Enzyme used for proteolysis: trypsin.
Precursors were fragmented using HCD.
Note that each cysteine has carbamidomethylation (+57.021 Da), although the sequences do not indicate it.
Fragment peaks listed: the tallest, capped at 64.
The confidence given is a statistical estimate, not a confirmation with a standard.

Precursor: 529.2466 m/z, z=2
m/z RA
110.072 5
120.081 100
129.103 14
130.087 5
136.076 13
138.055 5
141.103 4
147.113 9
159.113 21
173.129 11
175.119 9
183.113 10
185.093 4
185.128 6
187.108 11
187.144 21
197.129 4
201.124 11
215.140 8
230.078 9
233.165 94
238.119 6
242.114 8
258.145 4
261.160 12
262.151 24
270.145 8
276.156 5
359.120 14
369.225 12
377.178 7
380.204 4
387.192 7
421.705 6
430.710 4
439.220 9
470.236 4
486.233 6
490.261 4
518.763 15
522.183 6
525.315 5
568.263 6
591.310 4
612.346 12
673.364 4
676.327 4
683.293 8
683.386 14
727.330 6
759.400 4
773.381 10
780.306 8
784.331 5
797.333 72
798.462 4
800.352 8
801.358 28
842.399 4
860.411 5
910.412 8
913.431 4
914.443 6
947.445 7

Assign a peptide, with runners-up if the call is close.
FINDQ[Deamidated]YEK - 0.99

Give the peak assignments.
y1 +K = 147.113, y2 +E = 276.156, y3 +Y = 439.220, y4 +Q[Deamidated] = 568.263, y5 +D = 683.293, y6 +N = 797.333, y7 +I = 910.412, b2 +FI = 261.160, y1-H2O = 129.103, y1-NH3 = 130.087, y2-H2O = 258.145, y6-NH3 = 780.306, a2 = 233.165, internal ND = 230.078, internal NDQ[Deamidated] = 359.120, internal NDQ[Deamidated]Y = 522.183, imm. F = 120.081, imm. Y = 136.076

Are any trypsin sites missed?
Zero missed sites.